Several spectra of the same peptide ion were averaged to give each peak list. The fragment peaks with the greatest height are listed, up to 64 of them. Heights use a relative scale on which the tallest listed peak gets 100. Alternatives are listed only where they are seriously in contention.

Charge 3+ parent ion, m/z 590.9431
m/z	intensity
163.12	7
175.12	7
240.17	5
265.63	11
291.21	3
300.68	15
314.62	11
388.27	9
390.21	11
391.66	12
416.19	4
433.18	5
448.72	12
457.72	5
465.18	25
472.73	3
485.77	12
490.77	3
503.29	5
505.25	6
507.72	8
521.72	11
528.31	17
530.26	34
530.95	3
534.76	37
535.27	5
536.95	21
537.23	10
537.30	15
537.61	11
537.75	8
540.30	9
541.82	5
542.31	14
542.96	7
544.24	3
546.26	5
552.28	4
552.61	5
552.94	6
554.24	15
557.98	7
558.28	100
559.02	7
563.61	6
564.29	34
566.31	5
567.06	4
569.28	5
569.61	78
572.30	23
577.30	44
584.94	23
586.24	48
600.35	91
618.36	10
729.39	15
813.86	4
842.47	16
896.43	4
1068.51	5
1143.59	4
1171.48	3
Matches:
1) [iTRAQ4plex]-C[Carbamidomethyl]RS[Phospho]PGM[Oxidation]LEPLGSAR (confident, 99%)
Theoretical neutral mass: 1769.8076 Da | Share of listed intensity explained: 59% | From protein: Serine/arginine repetitive matrix protein 2 (Srrm2, Q8BTI8) | Residues: 2082-2095 | Order not fixed by the main ion series: C1-S3, P4-G5, G11-A13
Annotation:
ion	m/z
y1	175.12
b3-98^2	265.63
y6^2	300.68
b3^2	314.62
y4	390.21
b5^2	391.66
b6-98^2	416.19
b6^2	465.18
b7-98^2	472.73
y5	503.29
b7^2	521.72
b3-98	530.26
y11-64^2	540.30
int PGM[Oxidation]LE	544.24
p-98^3	558.28
p-64^3	569.61
y11^2	572.30
p-18^3	584.94
b8^2	586.24
y6	600.35
y7	729.39
y8	842.47
y11	1143.59
b8	1171.48

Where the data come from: The sample derives from Mus musculus. These are HCD spectra.